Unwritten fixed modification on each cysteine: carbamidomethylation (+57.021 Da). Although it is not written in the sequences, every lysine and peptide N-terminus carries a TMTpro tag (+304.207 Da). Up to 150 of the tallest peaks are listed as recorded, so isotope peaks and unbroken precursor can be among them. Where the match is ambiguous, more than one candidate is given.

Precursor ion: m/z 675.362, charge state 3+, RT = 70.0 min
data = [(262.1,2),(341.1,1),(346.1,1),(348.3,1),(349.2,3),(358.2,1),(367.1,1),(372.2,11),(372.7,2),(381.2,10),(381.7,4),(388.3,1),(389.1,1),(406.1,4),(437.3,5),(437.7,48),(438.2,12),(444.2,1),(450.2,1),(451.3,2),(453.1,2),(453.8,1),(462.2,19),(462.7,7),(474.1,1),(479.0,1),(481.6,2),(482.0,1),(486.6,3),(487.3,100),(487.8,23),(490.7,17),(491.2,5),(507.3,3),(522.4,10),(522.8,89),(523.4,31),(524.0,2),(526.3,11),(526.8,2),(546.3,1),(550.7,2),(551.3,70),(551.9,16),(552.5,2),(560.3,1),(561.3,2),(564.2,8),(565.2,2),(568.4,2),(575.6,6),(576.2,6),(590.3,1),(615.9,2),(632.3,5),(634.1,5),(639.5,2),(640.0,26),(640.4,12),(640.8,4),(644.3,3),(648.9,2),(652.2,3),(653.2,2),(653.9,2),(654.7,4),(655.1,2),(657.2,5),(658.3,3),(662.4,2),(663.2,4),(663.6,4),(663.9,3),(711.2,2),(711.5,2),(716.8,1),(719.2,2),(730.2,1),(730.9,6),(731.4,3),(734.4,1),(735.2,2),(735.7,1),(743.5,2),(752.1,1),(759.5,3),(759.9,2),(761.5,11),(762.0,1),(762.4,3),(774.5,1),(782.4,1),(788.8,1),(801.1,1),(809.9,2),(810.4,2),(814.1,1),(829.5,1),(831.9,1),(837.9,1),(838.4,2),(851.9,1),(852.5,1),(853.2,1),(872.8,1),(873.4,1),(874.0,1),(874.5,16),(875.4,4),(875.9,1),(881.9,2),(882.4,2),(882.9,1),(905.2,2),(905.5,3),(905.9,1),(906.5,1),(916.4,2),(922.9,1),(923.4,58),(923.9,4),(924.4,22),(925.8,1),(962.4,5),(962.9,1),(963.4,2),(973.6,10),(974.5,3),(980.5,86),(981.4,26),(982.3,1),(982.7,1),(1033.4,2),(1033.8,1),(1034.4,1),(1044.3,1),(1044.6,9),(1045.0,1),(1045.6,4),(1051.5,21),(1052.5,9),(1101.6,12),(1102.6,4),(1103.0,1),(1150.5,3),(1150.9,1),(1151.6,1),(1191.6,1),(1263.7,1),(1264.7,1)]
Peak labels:
y2 262.1
y3 349.2
y5 507.3
y6 564.2
y9 923.4
y9^2 462.2
y10 980.5
y10^2 490.7
y11 1051.5
y11^2 526.3
y12 1150.5
y13^2 632.3
b4 662.4
b5 761.5
b6 874.5
b6^2 437.7
b7 973.6
b7^2 487.3
b8 1044.6
b8^2 522.8
b9 1101.6
b9^2 551.3
b14^2 809.9
y10-H2O 962.4
y6+i 565.2
b6+i 875.4
b7+i 974.5
y10+i 981.4
y11+i 1052.5
b9+i 1102.6
Candidate sequences:
* QGATVLVAGPDFGTGSSR	0.99
Modifications: only the fixed ones | Chemical formula: C81[13C]7H143N23[15N]2O29 | Monoisotopic mass: 2023.0659 Da | Share of listed intensity explained: 63% | Bonds covered: 11 of 17 | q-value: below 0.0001 | Protein: 3-isopropylmalate dehydratase small subunit (leuD, A0A291QGB7) | Location: 60-77 | Species: Streptomyces formicae | Observed mass: 2023.064 Da | Order taken from the database: Q1-T4, P10-F12, S17-R18

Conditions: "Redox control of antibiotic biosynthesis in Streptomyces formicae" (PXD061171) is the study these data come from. The sample material stems from Streptomyces formicae. Experimental condition: material: whole-cell biomass; medium: SFM agar; time: 5 days growth. The peptides result from digestion with trypsin. Tandem mass spectra were obtained on Orbitrap Eclipse by means of CID fragmentation. The fragment scans are low resolution (about ±0.5 m/z).